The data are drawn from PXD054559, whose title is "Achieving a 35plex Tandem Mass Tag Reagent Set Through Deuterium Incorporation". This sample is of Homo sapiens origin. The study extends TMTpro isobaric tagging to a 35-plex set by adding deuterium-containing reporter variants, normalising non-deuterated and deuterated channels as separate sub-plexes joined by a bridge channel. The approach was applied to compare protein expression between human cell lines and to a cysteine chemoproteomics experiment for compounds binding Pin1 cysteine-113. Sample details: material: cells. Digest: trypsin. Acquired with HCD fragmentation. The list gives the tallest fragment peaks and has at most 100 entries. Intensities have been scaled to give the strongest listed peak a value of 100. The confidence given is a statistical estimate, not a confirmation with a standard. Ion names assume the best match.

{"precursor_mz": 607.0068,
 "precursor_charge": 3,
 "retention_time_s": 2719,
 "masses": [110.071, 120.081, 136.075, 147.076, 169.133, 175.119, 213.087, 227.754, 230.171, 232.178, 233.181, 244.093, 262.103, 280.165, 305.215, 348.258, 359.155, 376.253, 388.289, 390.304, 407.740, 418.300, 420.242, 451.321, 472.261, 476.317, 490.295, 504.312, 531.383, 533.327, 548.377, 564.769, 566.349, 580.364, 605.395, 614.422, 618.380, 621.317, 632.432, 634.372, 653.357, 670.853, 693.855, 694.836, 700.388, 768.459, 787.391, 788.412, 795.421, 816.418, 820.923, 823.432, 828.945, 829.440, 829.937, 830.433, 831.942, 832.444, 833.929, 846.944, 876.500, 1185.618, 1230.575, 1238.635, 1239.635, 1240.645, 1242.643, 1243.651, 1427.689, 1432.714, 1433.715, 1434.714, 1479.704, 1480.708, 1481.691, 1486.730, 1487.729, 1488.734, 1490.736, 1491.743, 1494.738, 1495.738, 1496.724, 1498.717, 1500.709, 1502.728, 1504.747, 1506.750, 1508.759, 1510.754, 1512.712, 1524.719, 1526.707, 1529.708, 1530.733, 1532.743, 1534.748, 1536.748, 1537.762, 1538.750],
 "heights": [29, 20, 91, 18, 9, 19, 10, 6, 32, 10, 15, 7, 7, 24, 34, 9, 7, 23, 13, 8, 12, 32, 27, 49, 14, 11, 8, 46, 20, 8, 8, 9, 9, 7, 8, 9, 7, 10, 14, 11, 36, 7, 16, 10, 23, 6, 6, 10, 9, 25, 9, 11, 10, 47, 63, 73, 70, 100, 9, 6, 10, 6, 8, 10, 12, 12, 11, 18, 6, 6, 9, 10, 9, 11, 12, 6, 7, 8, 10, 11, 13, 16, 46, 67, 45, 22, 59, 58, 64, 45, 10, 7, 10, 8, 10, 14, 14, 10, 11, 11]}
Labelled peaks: no assignments
Possible identities: no peptide assigned